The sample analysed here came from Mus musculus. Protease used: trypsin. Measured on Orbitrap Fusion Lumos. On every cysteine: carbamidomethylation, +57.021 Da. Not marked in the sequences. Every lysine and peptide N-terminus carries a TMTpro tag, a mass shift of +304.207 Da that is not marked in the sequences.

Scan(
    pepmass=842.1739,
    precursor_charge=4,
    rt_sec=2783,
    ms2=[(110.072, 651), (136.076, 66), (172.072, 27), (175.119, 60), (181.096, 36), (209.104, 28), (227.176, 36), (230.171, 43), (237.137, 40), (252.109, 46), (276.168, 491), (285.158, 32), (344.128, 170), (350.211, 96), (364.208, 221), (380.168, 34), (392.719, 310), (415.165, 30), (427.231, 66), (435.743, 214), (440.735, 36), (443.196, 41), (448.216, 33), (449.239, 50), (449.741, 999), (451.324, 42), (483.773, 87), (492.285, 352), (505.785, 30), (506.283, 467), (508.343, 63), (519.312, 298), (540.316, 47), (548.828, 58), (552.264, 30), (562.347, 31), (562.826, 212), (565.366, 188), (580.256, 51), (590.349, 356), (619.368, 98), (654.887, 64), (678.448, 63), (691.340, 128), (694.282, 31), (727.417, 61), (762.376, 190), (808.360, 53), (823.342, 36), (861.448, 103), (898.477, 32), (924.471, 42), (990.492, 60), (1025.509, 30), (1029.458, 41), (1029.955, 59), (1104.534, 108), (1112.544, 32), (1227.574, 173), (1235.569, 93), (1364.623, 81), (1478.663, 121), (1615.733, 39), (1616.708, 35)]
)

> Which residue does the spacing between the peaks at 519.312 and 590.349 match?
The interval measures 71.037 and matches alanine (A), residue mass 71.037.

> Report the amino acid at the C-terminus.
That is arginine (R).

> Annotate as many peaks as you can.
175.119,y1 +R
276.168,y2 +T
448.216,y4 +GD
691.340,y7 +GSV
762.376,y8 +A
861.448,y9 +V
990.492,y10 +E
1104.534,y11 +N
1235.569,y12 +M
1364.623,y13 +E
1478.663,y14 +N
1615.733,y15 +H
808.360,y15²⁺
1029.458,y19²⁺
519.312,b2 +VD
590.349,b3 +A
364.208,b4²⁺ +H
392.719,b5²⁺ +G
898.477,b6 +N
449.741,b6²⁺
506.283,b7²⁺ +I
562.826,b8²⁺ +L
619.368,b9²⁺ +L
654.887,b10²⁺ +A
440.735,b6-H2O²⁺
172.072,int. GN
209.104,int. AH
227.176,int. IL
237.137,int. VH
252.109,int. HN
285.158,int. GNI
344.128,int. PMD
380.168,int. AHGN
415.165,int. APMD
443.196,int. PMDV
580.256,int. PMDVH
110.072,immonium H
1029.955,y19²⁺ isotope

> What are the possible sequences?
VDAHGNILLAPMDVHNEMNEVAGSVGDTR
Match confidence: near certain
Probable co-eluting peptide: FLEDDTSDPTYTSALGGK (3+), giving y1 451.324, y2 508.343, b2 565.366, y4 678.448, b5 924.471, b6 1025.509, b7 1112.544, b8 1227.574